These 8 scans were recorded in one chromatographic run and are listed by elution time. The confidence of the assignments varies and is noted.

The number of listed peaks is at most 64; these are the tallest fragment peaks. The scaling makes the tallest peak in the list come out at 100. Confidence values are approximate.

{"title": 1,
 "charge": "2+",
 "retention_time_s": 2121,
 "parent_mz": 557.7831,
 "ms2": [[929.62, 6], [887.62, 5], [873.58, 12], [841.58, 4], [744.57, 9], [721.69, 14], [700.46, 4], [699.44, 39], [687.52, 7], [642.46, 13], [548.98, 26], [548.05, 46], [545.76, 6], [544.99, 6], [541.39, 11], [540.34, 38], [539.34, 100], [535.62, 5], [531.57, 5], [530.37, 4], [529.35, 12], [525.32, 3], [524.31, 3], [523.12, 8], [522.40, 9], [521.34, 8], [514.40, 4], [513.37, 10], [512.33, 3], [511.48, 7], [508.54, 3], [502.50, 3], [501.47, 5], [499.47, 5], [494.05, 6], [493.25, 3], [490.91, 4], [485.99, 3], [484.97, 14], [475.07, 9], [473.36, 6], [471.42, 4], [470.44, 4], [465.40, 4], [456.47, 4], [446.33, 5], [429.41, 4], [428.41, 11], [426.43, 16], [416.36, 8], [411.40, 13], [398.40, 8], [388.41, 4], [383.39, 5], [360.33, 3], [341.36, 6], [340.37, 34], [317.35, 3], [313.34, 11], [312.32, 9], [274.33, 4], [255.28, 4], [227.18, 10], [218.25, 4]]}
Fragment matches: 274.33 [y2+]; 446.33 [y3+]; 687.52 [y5+]; 744.57 [y6+]; 929.62 [y8+]; 529.35 [y10++]; 841.58 [b9+]; 484.97 [y9-H2O++]
Match: GAGGQGQLD[Carbamidomethyl]VR 40%

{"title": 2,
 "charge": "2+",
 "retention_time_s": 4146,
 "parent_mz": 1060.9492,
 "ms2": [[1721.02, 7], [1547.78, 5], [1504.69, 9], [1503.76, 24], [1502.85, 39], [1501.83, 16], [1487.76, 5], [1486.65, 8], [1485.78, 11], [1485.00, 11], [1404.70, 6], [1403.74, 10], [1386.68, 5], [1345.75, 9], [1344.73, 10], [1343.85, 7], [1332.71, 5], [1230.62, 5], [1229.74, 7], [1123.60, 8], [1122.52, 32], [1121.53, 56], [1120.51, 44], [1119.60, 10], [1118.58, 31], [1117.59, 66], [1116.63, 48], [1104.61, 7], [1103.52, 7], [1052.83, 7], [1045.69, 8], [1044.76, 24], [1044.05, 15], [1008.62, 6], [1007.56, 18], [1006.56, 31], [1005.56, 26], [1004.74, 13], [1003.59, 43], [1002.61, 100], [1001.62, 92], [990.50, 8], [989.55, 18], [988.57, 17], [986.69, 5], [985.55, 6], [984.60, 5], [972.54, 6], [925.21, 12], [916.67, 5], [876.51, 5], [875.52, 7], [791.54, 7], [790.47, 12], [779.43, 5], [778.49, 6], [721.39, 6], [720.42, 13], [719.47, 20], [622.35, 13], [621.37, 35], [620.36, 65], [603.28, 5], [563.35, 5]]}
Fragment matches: 563.35 [y4+]; 620.36 [y5+]; 719.47 [y6+]; 790.47 [y7+]; 1001.62 [y9+]; 1116.63 [y10+]; 1229.74 [y11+]; 1343.85 [y12+]; 778.49 [b6+]; 1005.56 [b8+]; 1120.51 [b9+]; 1501.83 [b13+]; 603.28 [y5-NH3+]; 984.60 [y9-NH3+]; 875.52 [b7-NH3+]; 988.57 [b8-NH3+]; 1103.52 [b9-NH3+]; 621.37 [y5+ 13C]; 791.54 [y7+ 13C]; 1230.62 [y11+ 13C]
Match: LC[Propionamide]QC[Carbamidomethyl]SDNIDPNAVGNC[Carbamidomethyl]NR 70%

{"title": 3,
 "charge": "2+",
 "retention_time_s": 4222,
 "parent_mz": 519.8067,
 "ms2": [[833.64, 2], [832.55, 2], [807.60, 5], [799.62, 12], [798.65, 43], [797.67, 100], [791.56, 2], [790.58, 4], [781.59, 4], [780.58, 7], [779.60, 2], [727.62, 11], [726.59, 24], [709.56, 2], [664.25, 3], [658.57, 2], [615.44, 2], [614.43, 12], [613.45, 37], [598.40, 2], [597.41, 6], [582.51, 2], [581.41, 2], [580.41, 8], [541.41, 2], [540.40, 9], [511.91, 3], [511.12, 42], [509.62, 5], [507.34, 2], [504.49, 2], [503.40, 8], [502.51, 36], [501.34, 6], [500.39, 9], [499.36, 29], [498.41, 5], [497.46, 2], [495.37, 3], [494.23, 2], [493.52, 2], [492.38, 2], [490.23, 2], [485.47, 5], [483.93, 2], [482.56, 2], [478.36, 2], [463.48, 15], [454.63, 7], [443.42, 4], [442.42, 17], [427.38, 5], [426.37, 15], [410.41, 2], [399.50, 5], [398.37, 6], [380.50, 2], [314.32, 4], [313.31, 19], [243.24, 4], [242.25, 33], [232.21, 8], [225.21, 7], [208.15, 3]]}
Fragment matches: 442.42 [y3+]; 726.59 [y6+]; 797.67 [y7+]; 463.48 [y8++]; 242.25 [b2+]; 313.31 [b3+]; 597.41 [b6+]; 495.37 [y4-H2O+]; 709.56 [y6-NH3+]; 780.58 [y7-NH3+]; 225.21 [b2-NH3+]; 580.41 [b6-NH3+]; 498.41 [a5+]; 511.12 [parent-H2O++]; 443.42 [y3+ 13C]; 581.41 [b6-NH3+ 13C]; 598.40 [b6+ 13C]; 727.62 [y6+ 13C]; 781.59 [y7-NH3+ 13C]; 798.65 [y7+ 13C]
Match: IKANVAH[Carbamidomethyl]TK 90%
Calculated monoisotopic mass: 1037.5982 Da
Precursor mass error: +0.6 ppm
Backbone bonds with an ion: 4 of 8
Stretches of unproven order: N4-A6, H7-K9

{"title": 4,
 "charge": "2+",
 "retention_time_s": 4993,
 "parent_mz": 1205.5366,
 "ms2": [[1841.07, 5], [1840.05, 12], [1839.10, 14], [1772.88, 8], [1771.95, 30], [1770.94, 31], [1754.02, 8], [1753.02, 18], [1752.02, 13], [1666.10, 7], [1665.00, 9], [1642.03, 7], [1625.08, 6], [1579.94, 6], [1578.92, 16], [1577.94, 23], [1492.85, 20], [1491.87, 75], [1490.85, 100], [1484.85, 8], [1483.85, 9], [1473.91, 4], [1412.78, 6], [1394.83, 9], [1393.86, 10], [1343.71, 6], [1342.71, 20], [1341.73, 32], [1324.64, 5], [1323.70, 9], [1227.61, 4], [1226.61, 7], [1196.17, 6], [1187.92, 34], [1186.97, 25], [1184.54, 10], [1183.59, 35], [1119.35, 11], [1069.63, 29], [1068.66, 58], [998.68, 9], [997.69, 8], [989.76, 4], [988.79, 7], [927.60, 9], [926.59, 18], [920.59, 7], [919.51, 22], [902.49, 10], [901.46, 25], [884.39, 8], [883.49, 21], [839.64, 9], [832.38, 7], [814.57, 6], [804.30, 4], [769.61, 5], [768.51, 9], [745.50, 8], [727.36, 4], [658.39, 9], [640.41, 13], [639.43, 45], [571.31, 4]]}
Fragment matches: 639.43 [y5+]; 768.51 [y6+]; 839.64 [y7+]; 926.59 [y8+]; 997.69 [y9+]; 1068.66 [y10+]; 1183.59 [y11+]; 1393.86 [y13+]; 1490.85 [y14+]; 1577.94 [y15+]; 1665.00 [y16+]; 1752.02 [y17+]; 1839.10 [y18+]; 988.79 [y19++]; 1119.35 [y21++]; 571.31 [b5+]; 658.39 [b6+]; 745.50 [b7+]; 832.38 [b8+]; 919.51 [b9+]; 1226.61 [b12+]; 1341.73 [b13+]; 1412.78 [b14+]; 1483.85 [b15+]; 1642.03 [b17+]; 1770.94 [b18+]; 1473.91 [y14-NH3+]; 727.36 [b7-H2O+]; 814.57 [b8-H2O+]; 901.46 [b9-H2O+]; 998.68 [b10-H2O+]; 1323.70 [b13-H2O+]; 1196.17 [parent-H2O++]; 769.61 [y6+ 13C]; 902.49 [b9-H2O+ 13C]; 920.59 [b9+ 13C]; 927.60 [y8+ 13C]; 1069.63 [y10+ 13C]; 1184.54 [y11+ 13C]; 1227.61 [b12+ 13C]; 1324.64 [b13-H2O+ 13C]; 1342.71 [b13+ 13C]; 1394.83 [y13+ 13C]; 1484.85 [b15+ 13C]; 1491.87 [y14+ 13C]; 1578.92 [y15+ 13C]; 1666.10 [y16+ 13C]; 1771.95 [b18+ 13C]; 1840.05 [y18+ 13C]
Match: TATC[Carbamidomethyl]HSSSSPPIDAASAEPYGFR with an M+1 precursor 85%
Calculated monoisotopic mass: 2408.0703 Da
Backbone bonds with an ion: 15 of 22
Stretches of unproven order: T1-A2, T3-C4, P11-I12, P19-R23

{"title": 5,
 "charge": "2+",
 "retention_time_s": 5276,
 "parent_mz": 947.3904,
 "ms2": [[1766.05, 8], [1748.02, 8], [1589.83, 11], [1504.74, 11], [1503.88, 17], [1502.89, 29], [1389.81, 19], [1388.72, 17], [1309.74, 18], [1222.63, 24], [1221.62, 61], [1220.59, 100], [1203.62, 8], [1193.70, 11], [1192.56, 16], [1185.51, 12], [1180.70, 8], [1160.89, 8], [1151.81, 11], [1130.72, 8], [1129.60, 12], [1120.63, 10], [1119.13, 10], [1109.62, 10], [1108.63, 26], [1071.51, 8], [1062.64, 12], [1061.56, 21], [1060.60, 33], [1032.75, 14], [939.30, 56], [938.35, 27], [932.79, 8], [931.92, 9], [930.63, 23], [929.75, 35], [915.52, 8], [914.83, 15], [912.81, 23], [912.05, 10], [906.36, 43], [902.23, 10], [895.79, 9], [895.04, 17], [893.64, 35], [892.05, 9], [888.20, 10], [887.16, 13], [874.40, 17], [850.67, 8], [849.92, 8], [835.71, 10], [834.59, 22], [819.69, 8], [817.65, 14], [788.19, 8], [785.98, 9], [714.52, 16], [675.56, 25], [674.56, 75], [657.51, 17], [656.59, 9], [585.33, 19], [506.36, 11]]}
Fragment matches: 506.36 [y5+]; 674.56 [y7+]; 834.59 [y8+]; 1180.70 [y10+]; 1309.74 [y11+]; 819.69 [y14++]; 585.33 [b5+]; 714.52 [b6+]; 1060.60 [b8+]; 1220.59 [b9+]; 1388.72 [b11+]; 1502.89 [b12+]; 1589.83 [b13+]; 656.59 [y7-H2O+]; 657.51 [y7-NH3+]; 1203.62 [b9-NH3+]; 675.56 [y7+ 13C]; 835.71 [y8+ 13C]; 1061.56 [b8+ 13C]; 1221.62 [b9+ 13C]; 1503.88 [b12+ 13C]
Match: C[Pyro-carbamidomethyl]IGRDEC[Carbamidomethyl]WC[Carbamidomethyl]PANSTGK 55%

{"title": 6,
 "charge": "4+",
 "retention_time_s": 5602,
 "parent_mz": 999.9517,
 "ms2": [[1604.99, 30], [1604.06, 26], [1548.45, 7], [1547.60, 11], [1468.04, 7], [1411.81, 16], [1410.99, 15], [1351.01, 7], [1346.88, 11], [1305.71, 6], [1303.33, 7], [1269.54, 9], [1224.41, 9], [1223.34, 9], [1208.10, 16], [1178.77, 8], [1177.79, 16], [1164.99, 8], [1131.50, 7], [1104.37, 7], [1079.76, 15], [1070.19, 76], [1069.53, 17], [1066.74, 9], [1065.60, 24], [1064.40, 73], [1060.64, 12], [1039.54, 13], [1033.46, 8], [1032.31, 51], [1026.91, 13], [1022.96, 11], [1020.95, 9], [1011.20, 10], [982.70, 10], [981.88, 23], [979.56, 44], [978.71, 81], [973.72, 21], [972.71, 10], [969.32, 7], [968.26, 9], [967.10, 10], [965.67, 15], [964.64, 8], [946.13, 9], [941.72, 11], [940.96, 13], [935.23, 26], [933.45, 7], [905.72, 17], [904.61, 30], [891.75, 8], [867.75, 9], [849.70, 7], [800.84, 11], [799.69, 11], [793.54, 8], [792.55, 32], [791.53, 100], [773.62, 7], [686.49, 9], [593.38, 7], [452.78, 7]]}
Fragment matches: 593.38 [y5+]; 791.53 [y7+]; 904.61 [y8+]; 452.78 [y8++]; 1064.40 [y9+]; 1177.79 [y10+]; 1305.71 [y11+]; 1026.91 [y18++]; 933.45 [y25+++]; 1468.04 [y26++]; 849.70 [b15++]; 1022.96 [b18++]; 1079.76 [b19++]; 1223.34 [b22++]; 1303.33 [b23++]; 1346.88 [b24++]; 1410.99 [b25++]; 940.96 [b25+++]; 978.71 [b26+++]; 1547.60 [b27++]; 1604.06 [b28++]; 773.62 [y7-H2O+]; 792.55 [y7+ 13C]; 905.72 [y8+ 13C]; 1178.77 [y10+ 13C]
Match: VYDESIQLDHKGTNPC[Carbamidomethyl]SVNN[Deamidated]GDC[Carbamidomethyl]SQLC[Carbamidomethyl]LPTSETTR 50%; VYDESIQLDHKGTNPC[Carbamidomethyl]SVNNGDC[Carbamidomethyl]SQLC[Carbamidomethyl]LPTSETTR with an M+1 precursor 25%; VYDESIQLDHKGTNPC[Carbamidomethyl]SVN[Deamidated]NGDC[Carbamidomethyl]SQLC[Carbamidomethyl]LPTSETTR 15%; VYDESIQLDHKGTN[Deamidated]PC[Carbamidomethyl]SVNNGDC[Carbamidomethyl]SQLC[Carbamidomethyl]LPTSETTR 5%

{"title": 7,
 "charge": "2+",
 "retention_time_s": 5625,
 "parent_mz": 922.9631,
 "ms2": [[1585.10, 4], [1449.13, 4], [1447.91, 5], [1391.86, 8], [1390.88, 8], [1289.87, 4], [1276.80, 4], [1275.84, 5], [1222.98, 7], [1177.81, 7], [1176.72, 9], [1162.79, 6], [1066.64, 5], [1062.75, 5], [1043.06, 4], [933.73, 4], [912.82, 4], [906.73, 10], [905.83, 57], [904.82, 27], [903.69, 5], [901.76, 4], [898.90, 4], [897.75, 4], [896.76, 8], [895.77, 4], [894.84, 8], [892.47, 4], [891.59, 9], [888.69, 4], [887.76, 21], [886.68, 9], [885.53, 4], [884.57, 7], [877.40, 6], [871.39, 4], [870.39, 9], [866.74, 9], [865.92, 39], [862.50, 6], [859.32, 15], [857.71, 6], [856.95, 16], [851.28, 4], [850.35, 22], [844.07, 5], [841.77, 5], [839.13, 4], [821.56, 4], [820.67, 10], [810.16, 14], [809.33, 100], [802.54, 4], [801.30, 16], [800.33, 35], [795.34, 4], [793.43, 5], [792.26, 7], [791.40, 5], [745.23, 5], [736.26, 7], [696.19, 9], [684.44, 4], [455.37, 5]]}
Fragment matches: 820.67 [y6+]; 933.73 [y7+]; 1062.75 [y8+]; 1176.72 [y9+]; 1289.87 [y10+]; 1390.88 [y11+]; 696.19 [y11++]; 809.33 [y13++]; 865.92 [y14++]; 455.37 [b4+]; 1162.79 [b10+]; 1275.84 [b11+]; 1447.91 [b12+]; 850.35 [b14++]; 800.33 [y13-H2O++]; 884.57 [a8+]; 821.56 [y6+ 13C]; 1177.81 [y9+ 13C]; 1276.80 [b11+ 13C]; 1391.86 [y11+ 13C]
Match: DLPETLNELHLD[Carbamidomethyl]HNK 45%; DLPETLNELHLDH[Carbamidomethyl]NK 25%; DLPETLNELH[Carbamidomethyl]LDHNK 5%
These differ only in where the modification sits.

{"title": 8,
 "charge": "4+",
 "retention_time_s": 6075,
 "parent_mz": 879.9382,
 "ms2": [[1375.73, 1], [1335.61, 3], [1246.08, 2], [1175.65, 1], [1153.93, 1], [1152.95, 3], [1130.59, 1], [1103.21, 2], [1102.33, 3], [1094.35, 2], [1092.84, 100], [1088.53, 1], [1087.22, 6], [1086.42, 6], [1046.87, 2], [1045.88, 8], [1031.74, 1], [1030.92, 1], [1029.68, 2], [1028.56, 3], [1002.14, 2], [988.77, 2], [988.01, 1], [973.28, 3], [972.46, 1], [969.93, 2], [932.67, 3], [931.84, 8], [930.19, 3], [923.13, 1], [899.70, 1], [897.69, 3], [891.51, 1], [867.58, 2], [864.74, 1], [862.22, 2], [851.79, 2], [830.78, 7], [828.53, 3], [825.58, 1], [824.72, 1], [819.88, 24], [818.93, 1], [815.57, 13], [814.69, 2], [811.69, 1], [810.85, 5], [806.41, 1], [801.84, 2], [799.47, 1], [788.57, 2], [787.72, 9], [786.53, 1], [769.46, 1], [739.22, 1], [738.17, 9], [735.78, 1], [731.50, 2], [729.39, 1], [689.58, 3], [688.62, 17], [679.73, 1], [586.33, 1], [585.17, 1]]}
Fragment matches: 688.62 [y12++]; 738.17 [y13++]; 787.72 [y14++]; 1102.33 [y19++]; 930.19 [y25+++]; 1028.56 [b10+]; 819.88 [b16-H2O++ or b16-NH3++]; 1029.68 [b10+ 13C]
Match: IEPSSSQVAEGQTLDLNC[Propionamide]VVPGQSHAQVTWHK 70%

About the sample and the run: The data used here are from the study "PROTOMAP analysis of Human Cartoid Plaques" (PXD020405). Organism(s): Homo sapiens. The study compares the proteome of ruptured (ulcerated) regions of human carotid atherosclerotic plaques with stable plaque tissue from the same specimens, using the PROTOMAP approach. Sample conditions: material: carotid atherosclerotic plaque tissue; clinical group: carotid atherosclerosis; method: SDS-PAGE in-gel tryptic digest, label-free LC-MS/MS; fraction: gel band 1. The protease here was trypsin. Fragmentation type: CID. Fragment masses are of low resolution, good to about 0.5 m/z.